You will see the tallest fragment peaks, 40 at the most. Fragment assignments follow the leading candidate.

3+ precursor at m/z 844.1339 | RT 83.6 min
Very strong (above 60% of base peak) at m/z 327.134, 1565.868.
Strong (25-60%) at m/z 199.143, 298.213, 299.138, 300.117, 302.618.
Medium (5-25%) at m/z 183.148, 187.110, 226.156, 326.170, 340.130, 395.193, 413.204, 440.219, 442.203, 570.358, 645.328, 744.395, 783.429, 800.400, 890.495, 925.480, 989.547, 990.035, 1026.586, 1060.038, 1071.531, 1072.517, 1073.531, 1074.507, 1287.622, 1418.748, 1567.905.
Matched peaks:
  570.358 y5
  800.400 y7
  1026.586 y9
  1565.868 y14
  783.429 y14++
  989.547 y18++
  327.134 b2
  440.219 b3
  226.156 y2-H2O
  299.138 a2
  300.117 internal-PDS
  326.170 internal-LPD
  413.204 internal-LPDS
Assignment: YYILPDSLPLDTLLIDDTPKPK
Assignment confidence: good, 90%
Chemical formula: C119H188N24O36
Calculated mass: 2529.3618 Da
Backbone bonds with an ion: 7 of 21
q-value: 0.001
Protein match: Small nuclear ribonucleoprotein Sm D1 (ASPBRDRAFT_50695, A0A1L9V1N0)
Location: 67-88
Observed mass: 2529.380 Da
Order not fixed by the main ion series: P5-L8, P9-L13, T18-K22

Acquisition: Species sampled: Aspergillus brasiliensis CBS 101740. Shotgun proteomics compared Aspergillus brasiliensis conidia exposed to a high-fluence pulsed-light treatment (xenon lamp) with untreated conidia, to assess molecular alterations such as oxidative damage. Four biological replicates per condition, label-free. Conditions of this sample: strain: CBS 101740; material: conidia; treatment: untreated control; dose: 0 J/cm2. Enzymatic digestion was performed using trypsin. Spectra from Q Exactive HF.